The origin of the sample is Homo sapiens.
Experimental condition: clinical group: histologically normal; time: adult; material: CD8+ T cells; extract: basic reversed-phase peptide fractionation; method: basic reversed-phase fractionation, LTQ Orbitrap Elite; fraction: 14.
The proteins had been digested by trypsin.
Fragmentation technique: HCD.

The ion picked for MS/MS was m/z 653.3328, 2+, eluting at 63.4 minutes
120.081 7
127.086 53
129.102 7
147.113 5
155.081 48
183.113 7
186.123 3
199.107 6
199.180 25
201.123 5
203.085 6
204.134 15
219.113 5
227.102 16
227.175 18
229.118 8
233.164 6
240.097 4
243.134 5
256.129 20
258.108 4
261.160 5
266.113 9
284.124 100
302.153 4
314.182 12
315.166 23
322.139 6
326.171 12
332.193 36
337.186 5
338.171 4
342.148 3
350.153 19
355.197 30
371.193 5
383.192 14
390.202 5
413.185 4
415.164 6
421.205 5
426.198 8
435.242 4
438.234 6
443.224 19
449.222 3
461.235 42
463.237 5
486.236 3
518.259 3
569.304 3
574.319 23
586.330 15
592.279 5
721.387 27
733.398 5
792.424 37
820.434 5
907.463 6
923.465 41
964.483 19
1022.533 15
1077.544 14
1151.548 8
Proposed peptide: GPEVMAFIEQGK [almost certain]
PTMs: none
Theoretical neutral mass: 1304.6435 Da
Precursor mass error: +5.8 ppm
Bonds covered: 10 of 11
Protein match: Tyrosine-protein kinase ZAP-70 (ZAP70, P43403)
Location: 545-556
Measured neutral mass: 1304.651 Da
Explained peaks:
  147.11 y1
  204.13 y2
  332.19 y3
  461.24 y4
  574.32 y5
  721.39 y6
  792.42 y7
  923.47 y8
  1022.53 y9
  155.08 b2
  284.12 b3
  383.19 b4
  129.10 y1-18
  186.12 y2-18
  314.18 y3-18
  315.17 y3-17
  443.22 y4-18
  266.11 b3-18
  127.09 a2
  256.13 a3
  355.20 a4
  199.11 internal PE-28
  201.12 internal EV-28
  203.09 internal MA
  219.11 internal AF
  227.10 internal PE
  229.12 internal EV
  233.16 internal FI-28
  240.10 internal EQ-18
  243.13 internal IE
  258.11 internal EQ
  261.16 internal FI
  302.15 internal VMA
  326.17 internal PEV
  350.15 internal MAF
  371.19 internal IEQ
  390.20 internal FIE
  449.22 internal VMAF
  463.24 internal MAFI
  518.26 internal FIEQ
  120.08 immonium F